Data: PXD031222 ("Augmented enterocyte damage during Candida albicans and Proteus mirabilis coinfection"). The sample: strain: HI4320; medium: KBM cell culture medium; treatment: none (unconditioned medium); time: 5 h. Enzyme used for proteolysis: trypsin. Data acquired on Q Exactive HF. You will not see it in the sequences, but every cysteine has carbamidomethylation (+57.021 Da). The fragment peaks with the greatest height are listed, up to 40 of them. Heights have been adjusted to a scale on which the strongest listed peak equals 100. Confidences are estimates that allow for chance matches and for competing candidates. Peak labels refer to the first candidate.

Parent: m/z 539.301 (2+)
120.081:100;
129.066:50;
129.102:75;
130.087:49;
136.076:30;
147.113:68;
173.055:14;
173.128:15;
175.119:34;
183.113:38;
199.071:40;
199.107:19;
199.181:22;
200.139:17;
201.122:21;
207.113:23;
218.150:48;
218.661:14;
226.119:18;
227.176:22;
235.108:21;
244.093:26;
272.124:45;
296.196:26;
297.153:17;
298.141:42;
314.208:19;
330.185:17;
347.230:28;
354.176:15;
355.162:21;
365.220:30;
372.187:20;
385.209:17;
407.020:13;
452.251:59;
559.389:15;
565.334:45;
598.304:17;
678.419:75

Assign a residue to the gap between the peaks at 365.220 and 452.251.
With a residue mass of 87.032, serine (S) matches the gap of 87.031.

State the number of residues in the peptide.
11 amino acid residues.

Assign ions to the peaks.
ion	m/z
y1 +K	147.11
y2 +A	218.15
y3 +F	365.22
y4 +S	452.25
y5 +I	565.33
y6 +L	678.42
b2 +GA	129.07
b3 +D	244.09
y1-H2O	129.10
y1-NH3	130.09
y2-H2O	200.14
y2-NH3	201.12
internal DG	173.06
internal LI-CO	199.18
internal SF-CO	207.11
internal LI	227.18
internal SF	235.11
internal DGV	272.12
internal LIS-H2O	296.20
internal LIS	314.21
internal DGVL	385.21
immonium F	120.08

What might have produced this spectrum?
GADGVLISFAK
Match probability: 99%
Next best: none

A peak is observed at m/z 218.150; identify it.
The signal at m/z 218.150 is annotated y2: the last 2 residues (AK), charge 1+.

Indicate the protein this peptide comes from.
guanosine-3',5'-bis(diphosphate) 3'-diphosphatase (spoT, B4EZA4, Proteus mirabilis), residues 568 to 578.

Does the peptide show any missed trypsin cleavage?
No missed sites.

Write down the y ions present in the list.
y1, y2, y3, y4, y5 and y6.